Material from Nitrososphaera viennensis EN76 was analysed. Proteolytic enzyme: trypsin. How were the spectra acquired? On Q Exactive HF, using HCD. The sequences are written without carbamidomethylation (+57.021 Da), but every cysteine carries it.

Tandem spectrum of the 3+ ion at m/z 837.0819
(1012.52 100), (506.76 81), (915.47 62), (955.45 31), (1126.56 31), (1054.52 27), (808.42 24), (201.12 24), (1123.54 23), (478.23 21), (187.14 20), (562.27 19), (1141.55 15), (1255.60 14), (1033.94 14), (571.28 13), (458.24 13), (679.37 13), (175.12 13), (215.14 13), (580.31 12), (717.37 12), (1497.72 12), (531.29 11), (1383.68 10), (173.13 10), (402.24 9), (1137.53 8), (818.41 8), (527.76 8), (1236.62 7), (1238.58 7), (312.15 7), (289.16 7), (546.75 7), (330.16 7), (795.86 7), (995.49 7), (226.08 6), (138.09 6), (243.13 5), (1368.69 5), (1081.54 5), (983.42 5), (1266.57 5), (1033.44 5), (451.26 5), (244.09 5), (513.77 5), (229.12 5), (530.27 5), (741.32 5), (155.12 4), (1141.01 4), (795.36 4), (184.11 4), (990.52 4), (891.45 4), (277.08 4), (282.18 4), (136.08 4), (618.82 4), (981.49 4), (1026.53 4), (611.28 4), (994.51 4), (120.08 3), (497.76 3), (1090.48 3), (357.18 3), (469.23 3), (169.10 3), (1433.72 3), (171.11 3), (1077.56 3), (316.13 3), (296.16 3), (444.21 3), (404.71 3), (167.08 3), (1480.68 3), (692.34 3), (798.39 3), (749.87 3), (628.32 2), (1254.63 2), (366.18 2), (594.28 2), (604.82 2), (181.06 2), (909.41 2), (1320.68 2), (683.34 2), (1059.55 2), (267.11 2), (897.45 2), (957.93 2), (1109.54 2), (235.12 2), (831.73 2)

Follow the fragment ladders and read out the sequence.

The precursor appears at m/z 837.0819 with charge 3+; its neutral mass is 2508.224 Da.

y series from the C-terminal end, starting value H2O + H+ (19.018):
y1 175.12: +156.10 = R
y2 289.16: +114.04 = N
y3 402.24: +113.08 = L/I
y4 531.29: +129.05 = E
y5 717.37: +186.08 = W
y6 818.41: +101.04 = T
y7 915.47: +97.06 = P
y8 1012.52: +97.05 = P
y9 1126.56: +114.04 = N
y10 1255.60: +129.04 = E
y11 1368.69: +113.09 = L/I
From the final y ion to the full peptide (MH+): 1140.54 = a stretch that the mass alone does not identify

b ions read from the N-terminal end; the starting point is a proton (1.007):
b2 215.14: +214.13 = a gap, perhaps L/I + T
b4 451.26: +236.12 = a gap, perhaps H + V
b5 580.31: +129.05 = E
b6 679.37: +99.06 = V
b7 808.42: +129.05 = E
b8 955.45: +147.03 = M(+15.99)
b9 1054.52: +99.07 = V
b10 1141.55: +87.03 = S
b11 1254.63: +113.08 = L/I
b12 1383.68: +129.05 = E
b13 1497.72: +114.04 = N

Partial sequence: <214.13><236.12>EVEM(+15.99)VSLENPPTWELNR. I and L are not distinguished.

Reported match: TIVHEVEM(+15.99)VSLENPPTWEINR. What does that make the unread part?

TI accounts for the 214.13 gap (calc. 214.132).
VH accounts for the 236.12 gap (calc. 236.127).
Whole peptide: calculated 2508.232 Da, measured 2508.224.

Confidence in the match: secure
Labelled peaks: 173.13 = internal SL-CO | 175.12 = y1 | 187.14 = a2 | 201.12 = internal SL | 215.14 = b2 | 226.08 = internal EN-H2O | 229.12 = internal EV | 243.13 = internal LE | 244.09 = internal EN | 267.11 = internal HE | 277.08 = internal EM(+15.99) | 289.16 = y2 | 296.16 = internal PPT | 312.15 = internal SLE-H2O | 316.13 = internal WE | 330.16 = internal SLE | 357.18 = internal LEN | 366.18 = internal VHE | 402.24 = y3 | 404.71 = b7^2 | 444.21 = internal SLEN | 451.26 = b4 | 458.24 = y7^2 | 469.23 = b8-H2O^2 | 478.23 = b8^2 | 497.76 = y8-H2O^2 | 506.76 = y8^2 | 527.76 = b9^2 | 531.29 = y4 | 562.27 = b10-H2O^2 | 571.28 = b10^2 | 580.31 = b5 | 611.28 = internal PPTWE | 618.82 = b11-H2O^2 | 679.37 = b6 | 683.34 = b12-H2O^2 | 692.34 = b12^2 | 717.37 = y5 | 808.42 = b7 | 818.41 = y6 | 891.45 = b8-CH4SO | 897.45 = y7-H2O | 915.47 = y7 | 955.45 = b8 | 990.52 = b9-CH4SO | 994.51 = y8-H2O | 995.49 = y8-NH3 | 1012.52 = y8 | 1026.53 = a9 | 1054.52 = b9 | 1077.56 = b10-CH4SO | 1109.54 = y9-NH3 | 1123.54 = b10-H2O | 1126.56 = y9 | 1141.55 = b10 | 1236.62 = b11-H2O | 1238.58 = y10-NH3 | 1254.63 = b11 | 1255.60 = y10 | 1368.69 = y11 | 1383.68 = b12 | 1433.72 = b13-CH4SO | 1480.68 = b13-NH3 | 1497.72 = b13